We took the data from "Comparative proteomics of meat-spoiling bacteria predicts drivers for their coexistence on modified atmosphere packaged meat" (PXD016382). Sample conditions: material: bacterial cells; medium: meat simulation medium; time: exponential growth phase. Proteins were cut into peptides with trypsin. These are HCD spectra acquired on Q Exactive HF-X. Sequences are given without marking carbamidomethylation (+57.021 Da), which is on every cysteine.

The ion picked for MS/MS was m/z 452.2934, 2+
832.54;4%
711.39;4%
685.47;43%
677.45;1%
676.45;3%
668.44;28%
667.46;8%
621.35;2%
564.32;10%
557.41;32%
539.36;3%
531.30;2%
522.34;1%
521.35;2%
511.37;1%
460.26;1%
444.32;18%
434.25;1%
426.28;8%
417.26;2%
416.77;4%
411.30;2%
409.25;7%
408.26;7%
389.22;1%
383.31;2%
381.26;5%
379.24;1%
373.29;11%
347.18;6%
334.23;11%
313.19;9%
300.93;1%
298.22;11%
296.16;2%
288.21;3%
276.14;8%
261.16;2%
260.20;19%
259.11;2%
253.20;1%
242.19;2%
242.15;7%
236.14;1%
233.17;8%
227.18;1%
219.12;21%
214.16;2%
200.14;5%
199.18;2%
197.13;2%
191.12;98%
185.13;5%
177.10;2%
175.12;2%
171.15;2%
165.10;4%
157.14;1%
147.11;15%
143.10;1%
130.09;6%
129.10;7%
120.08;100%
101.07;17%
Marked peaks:
mz,ion
147.11,y1
260.20,y2
373.29,y3
444.32,y4
557.41,y5
685.47,y6
832.54,y7
416.77,y7++
219.12,b2
347.18,b3
460.26,b4
531.30,b5
129.10,y1-H2O
130.09,y1-NH3
242.19,y2-H2O
668.44,y6-NH3
408.26,y7-NH3++
191.12,a2
157.14,internal LA-CO
185.13,internal LA
199.18,internal LL-CO
214.16,internal QL-CO
227.18,internal LL
242.15,internal QL
276.14,internal FQ
298.22,internal LAL
313.19,internal QLA
389.22,internal FQL
411.30,internal LALL
426.28,internal QLAL
101.07,Imm-Q
120.08,Imm-F
Call: AFQLALLK
Est. probability: 99%
Formula: C44H74N10O10; Theoretical neutral mass: 902.5589 Da; Error: +14.7 ppm; Intensity explained: 83%; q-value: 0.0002; Precursor neutral mass: 902.572 Da